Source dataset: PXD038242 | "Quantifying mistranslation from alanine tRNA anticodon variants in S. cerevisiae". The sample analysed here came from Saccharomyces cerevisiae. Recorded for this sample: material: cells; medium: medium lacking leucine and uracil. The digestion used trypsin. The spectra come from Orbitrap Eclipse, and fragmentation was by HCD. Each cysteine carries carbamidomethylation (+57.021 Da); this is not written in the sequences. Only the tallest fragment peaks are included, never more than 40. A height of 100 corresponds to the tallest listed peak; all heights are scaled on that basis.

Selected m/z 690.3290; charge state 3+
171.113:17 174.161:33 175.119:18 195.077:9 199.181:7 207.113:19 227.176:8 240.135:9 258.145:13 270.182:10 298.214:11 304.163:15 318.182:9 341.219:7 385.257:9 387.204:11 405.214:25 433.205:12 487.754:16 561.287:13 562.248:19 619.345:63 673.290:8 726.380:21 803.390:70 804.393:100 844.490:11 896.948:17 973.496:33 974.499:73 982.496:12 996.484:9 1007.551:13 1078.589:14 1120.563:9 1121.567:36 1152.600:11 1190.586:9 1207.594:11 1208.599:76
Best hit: EM(ox)GEEVYHAYTEVK(ac)AVR
Estimated confidence: fairly confident
Theoretical neutral mass: 2067.9572 Da
Matched intensity: 8%
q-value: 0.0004
Species: Saccharomyces cerevisiae
Measured neutral mass: 2067.965 Da
Order not fixed by the main ion series: E1-M2, G3-H8, T11-V16
Labelled peaks: 175.119 [y1] | 896.948 [y15++] | 1078.589 [y9] | 1007.551 [y8] | 844.490 [y7]